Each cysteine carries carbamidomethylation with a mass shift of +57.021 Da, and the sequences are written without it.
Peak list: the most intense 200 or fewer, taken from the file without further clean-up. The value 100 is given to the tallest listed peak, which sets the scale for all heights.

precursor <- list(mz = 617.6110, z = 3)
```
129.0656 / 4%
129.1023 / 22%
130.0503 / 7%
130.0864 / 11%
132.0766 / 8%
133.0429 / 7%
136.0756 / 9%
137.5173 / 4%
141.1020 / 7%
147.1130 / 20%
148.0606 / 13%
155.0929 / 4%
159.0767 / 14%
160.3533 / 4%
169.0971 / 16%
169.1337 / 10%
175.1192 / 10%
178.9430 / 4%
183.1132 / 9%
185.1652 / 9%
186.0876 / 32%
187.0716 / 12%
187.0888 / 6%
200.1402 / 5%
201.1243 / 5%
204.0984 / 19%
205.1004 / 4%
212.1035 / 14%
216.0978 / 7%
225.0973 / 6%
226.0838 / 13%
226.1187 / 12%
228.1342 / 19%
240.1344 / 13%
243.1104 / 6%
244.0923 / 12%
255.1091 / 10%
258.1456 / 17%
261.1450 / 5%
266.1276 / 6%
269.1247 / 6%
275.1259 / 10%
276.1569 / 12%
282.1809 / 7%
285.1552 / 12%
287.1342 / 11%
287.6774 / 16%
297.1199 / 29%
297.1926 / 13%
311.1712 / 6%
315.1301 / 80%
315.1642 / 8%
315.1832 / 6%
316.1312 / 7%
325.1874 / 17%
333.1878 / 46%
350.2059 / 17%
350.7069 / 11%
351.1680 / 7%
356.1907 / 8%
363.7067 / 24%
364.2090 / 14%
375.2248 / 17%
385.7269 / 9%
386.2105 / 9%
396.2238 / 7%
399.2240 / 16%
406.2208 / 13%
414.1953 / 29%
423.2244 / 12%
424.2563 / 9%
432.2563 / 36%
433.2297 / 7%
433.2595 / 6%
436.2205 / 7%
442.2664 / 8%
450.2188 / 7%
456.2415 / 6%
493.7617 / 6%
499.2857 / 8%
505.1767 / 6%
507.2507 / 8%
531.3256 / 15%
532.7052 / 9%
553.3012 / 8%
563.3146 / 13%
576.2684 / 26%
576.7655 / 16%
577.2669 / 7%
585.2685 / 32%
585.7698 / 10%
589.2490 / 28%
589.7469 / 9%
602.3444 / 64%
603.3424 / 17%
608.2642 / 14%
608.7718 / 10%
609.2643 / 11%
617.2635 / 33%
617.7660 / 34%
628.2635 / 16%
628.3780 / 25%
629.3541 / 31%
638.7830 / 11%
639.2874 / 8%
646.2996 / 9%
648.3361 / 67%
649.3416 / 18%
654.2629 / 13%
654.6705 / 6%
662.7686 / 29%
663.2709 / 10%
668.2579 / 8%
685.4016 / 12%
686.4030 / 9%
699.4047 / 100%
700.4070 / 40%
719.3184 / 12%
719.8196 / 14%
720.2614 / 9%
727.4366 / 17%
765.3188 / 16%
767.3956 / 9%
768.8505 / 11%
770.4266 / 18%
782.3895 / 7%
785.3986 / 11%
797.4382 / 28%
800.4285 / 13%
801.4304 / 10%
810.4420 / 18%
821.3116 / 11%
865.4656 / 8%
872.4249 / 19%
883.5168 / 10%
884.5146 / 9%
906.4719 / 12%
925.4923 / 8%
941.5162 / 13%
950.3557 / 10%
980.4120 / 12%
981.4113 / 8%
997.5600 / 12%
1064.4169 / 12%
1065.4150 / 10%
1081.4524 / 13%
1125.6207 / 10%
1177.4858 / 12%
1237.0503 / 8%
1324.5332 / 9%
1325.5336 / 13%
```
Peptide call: no confident match
Observed mass: 1849.811 Da

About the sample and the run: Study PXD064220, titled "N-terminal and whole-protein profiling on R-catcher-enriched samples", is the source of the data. The sample was prepared from Homo sapiens. The sample was digested using trypsin. Run on Q Exactive, fragmented with HCD.